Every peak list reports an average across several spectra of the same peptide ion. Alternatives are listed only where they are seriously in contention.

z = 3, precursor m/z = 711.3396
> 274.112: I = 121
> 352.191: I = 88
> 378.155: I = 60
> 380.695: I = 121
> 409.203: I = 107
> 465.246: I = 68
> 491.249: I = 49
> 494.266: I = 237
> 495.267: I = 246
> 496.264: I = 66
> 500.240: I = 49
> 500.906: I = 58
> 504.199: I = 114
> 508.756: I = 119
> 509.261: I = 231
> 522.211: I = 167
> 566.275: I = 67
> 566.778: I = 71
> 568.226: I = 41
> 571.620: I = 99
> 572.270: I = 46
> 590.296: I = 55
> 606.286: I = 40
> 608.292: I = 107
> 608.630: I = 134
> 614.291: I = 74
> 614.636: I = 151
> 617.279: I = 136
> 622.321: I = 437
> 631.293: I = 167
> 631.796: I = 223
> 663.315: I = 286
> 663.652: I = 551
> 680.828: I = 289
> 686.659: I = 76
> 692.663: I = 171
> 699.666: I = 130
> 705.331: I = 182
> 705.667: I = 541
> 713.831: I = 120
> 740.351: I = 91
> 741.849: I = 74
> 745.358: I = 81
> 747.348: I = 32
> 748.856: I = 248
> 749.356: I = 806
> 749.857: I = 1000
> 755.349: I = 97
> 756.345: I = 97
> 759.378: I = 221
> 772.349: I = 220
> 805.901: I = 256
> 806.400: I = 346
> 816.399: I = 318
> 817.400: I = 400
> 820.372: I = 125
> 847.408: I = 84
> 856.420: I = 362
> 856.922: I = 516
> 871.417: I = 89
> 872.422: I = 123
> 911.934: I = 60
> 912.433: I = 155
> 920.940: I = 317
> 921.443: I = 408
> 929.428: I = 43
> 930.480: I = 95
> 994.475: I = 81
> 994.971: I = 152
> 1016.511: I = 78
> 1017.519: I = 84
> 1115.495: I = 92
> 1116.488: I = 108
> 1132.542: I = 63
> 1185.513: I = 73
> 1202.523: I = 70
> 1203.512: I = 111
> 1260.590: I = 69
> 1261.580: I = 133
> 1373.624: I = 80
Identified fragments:
ion	m/z
y4	494.266
y6++ +HQ[Deamidated]	380.695
y7 +G	817.400
y7++	409.203
y8 +L	930.480
y9 +S	1017.519
y9++	509.261
y10 +D	1132.542
y10++	566.778
y11 +E	1261.580
y11++	631.293
y12++ +V	680.828
y13++ +H	749.356
y14++ +I	805.901
y15++ +T	856.420
y16++ +E	920.940
y16+++	614.291
y17++ +F	994.475
y17+++	663.315
b5	522.211
b7 +IH	772.349
b8 +V	871.417
b10 +ED	1115.495
b11 +S	1202.523
b14++ +LGH	755.349
y5-NH3	606.286
y9-H2O++	500.240
y13-H2O++	740.351
y15-H2O++	847.408
y16-H2O++	911.934
b3-H2O	274.112
b5-H2O	504.199
b6-H2O	617.279
precursor-H2O+++	705.331
precursor-NH3+++	705.667
internal-FETI	491.249
y16+++ iso1	614.636
y11++ iso1	631.796
y17+++ iso1	663.652
y13++ iso1	749.857
y14++ iso1	806.400
y15++ iso1	856.922
y16++ iso1	921.443
y17++ iso1	994.971
b10 iso1	1116.488
Interpretation: GSFETIHVEDSLGHQ[Deamidated]FATR
Probability: 0.99
Modified residues: deamidation on Q15 | Theoretical neutral mass: 2130.9970 Da | Explained intensity: 71% | Bonds covered: 14 of 18 | From protein: Small ribosomal subunit protein eS4 (RPS4, O22424)

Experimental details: The origin of the sample is Zea mays. Fragmentation was done with CID.